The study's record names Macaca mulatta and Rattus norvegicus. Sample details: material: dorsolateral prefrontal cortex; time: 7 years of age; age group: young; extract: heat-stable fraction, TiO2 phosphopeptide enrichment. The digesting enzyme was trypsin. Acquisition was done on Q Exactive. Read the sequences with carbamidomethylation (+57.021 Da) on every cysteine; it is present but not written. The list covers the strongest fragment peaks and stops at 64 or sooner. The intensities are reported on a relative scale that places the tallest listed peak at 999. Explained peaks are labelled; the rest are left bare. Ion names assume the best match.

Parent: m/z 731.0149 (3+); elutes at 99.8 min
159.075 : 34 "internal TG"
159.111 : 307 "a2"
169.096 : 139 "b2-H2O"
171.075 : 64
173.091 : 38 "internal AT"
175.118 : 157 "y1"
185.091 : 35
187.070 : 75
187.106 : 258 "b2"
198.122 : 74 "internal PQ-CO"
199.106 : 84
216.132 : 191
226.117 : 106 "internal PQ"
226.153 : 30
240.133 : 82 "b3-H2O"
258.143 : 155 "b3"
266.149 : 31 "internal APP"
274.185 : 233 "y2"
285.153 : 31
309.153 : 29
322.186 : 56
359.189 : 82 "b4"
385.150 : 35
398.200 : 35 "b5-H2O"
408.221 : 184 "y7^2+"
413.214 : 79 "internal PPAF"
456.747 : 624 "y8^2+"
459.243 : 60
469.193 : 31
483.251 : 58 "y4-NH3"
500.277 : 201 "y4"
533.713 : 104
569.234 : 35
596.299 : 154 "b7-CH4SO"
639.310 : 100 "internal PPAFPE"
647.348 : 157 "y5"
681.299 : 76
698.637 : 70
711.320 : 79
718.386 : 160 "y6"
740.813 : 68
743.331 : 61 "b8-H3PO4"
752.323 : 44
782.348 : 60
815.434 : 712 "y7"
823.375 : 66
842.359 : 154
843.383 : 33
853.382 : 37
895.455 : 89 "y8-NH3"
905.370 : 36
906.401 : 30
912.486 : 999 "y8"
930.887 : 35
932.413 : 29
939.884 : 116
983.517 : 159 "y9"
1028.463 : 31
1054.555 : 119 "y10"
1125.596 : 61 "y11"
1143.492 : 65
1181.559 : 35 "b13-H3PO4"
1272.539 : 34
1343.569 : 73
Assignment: SVATGPM(ox)T(ph)PQAAAPPAFPEVR [almost certain]
Molecular formula: C93H148N25O32PS
Monoisotopic mass: 2190.0181 Da
Share of listed intensity explained: 74%
Backbone bonds with an ion: 13 of 20
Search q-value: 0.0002
From protein: G protein-regulated inducer of neurite outgrowth 1 (GPRIN1, H9FPJ5)
Measured neutral mass: 2190.023 Da